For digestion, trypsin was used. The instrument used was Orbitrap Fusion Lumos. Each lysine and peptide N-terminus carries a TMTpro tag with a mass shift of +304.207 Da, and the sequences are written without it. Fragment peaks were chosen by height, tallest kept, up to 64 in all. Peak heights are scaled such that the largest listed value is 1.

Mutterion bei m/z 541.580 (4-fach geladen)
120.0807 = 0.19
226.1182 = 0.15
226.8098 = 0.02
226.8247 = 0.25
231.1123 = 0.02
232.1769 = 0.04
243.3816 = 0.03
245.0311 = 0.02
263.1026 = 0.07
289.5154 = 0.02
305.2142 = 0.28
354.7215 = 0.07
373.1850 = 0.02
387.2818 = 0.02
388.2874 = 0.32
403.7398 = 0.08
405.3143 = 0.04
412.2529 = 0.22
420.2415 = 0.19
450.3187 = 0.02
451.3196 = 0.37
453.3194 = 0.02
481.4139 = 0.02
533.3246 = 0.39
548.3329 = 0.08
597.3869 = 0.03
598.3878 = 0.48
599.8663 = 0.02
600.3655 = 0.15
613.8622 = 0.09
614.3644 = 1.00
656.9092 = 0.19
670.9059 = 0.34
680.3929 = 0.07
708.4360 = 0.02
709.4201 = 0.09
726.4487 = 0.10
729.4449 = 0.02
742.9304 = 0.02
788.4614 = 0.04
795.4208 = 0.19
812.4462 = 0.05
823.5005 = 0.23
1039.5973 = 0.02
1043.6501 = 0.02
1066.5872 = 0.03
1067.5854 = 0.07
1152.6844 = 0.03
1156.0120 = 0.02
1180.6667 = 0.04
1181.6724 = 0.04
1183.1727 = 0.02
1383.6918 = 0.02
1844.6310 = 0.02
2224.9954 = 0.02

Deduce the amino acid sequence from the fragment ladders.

For precursor m/z 541.580 and charge 4+: neutral mass 2162.291 Da.

y series | from C-terminus | start H2O + H+ (19.018):
y1 451.3196: +432.3018 = K(+304.21)
y2 598.3878: +147.0682 = F
y3 726.4487: +128.0609 = Q
y4 823.5005: +97.0518 = P
MH+ - last y ion: 1339.80 = an unresolved gap

The b ladder begins at 1.007 (a proton) and is read from the N-terminus:
b1 420.2415: +419.2342 = D with the terminal +304.21
b2 533.3246: +113.0831 = L/I
b3 680.3929: +147.0683 = F
b4 795.4208: +115.0279 = D

Across the two ladders, b 795.4208 to the complement of y 823.5005: 545.38 = possibly K(+304.21) + L/I

So far the sequence reads DLFD<545.38>PQFK, with masses in place of the unread parts. L = Leu or Ile.

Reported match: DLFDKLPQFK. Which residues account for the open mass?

K(+304.21)L weighs 545.386, for the gap of 545.38.
Whole peptide: calculated 2162.292 Da, measured 2162.291.

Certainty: 99%
Annotation:
- F immonium, 120.0807
- internal-PQ, 226.1182
- internal-FD, 263.1026
- cleaved tag, 305.2142
- internal-PQF, 373.1850
- y_4-NH3++, 403.7398
- y_4++, 412.2529
- b_1, 420.2415
- y_1, 451.3196
- b_2, 533.3246
- internal-DK, 548.3329
- y_2, 598.3878
- b_5++, 614.3644
- b_6++, 670.9059
- b_3, 680.3929
- y_3-H2O, 708.4360
- y_3-NH3, 709.4201
- y_3, 726.4487
- b_4, 795.4208
- y_4, 823.5005